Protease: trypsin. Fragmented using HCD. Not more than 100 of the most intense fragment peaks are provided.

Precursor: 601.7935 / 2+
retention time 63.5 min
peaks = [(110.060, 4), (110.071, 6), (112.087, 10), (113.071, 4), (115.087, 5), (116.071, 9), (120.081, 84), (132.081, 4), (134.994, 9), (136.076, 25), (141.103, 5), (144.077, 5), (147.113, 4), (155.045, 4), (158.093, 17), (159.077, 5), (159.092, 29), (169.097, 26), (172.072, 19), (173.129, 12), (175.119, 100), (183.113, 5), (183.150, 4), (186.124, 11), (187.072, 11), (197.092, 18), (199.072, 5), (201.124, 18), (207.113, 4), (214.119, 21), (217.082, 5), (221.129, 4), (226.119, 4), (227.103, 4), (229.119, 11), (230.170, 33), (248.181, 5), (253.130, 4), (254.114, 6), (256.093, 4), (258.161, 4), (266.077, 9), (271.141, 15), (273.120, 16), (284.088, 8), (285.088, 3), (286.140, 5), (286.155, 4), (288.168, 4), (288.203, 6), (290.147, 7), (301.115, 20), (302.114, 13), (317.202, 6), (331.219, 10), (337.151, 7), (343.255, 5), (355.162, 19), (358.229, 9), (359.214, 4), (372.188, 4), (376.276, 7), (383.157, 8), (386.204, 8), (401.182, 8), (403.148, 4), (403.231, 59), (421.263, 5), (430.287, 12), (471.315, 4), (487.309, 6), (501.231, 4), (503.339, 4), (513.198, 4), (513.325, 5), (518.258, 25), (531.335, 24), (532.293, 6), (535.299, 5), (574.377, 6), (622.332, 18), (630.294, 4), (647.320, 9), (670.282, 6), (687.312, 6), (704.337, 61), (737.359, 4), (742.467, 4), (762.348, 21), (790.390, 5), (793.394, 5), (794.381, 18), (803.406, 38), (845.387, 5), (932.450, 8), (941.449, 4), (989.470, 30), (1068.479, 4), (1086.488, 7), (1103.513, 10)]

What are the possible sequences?
VNGEVWDLDR
Conf.: very high, 99%

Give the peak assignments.
- immonium R-NH3, 112.087
- internal NG-CO, 144.077
- y1-NH3, 158.093
- internal GE-CO, 159.077
- immonium W, 159.092
- internal NG, 172.072
- y1, 175.119
- a2, 186.124
- internal GE, 187.072
- b2-NH3, 197.092
- internal EV-CO, 201.124
- b2, 214.119
- internal EV, 229.119
- b3-H2O, 253.130
- b3-NH3, 254.114
- internal VW-CO, 258.161
- b3, 271.141
- y2-NH3, 273.120
- internal GEV, 286.140
- internal VW, 286.155
- y2, 290.147
- internal NGE, 301.115
- internal WD, 302.114
- b4-NH3, 383.157
- y3-NH3, 386.204
- internal VWD, 401.182
- y3, 403.231
- y4-NH3, 501.231
- y4, 518.258
- y5-NH3, 687.312
- y5, 704.337
- y6, 803.406
- y7, 932.450
- y8, 989.470
- y9-NH3, 1086.488
- y9, 1103.513

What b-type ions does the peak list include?
b2 and b3.

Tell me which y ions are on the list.
y1, y2, y3, y4, y5, y6, y7, y8 and y9.

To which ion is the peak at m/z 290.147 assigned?
m/z 290.147: y2, the last 2 residues (DR), charge 1+.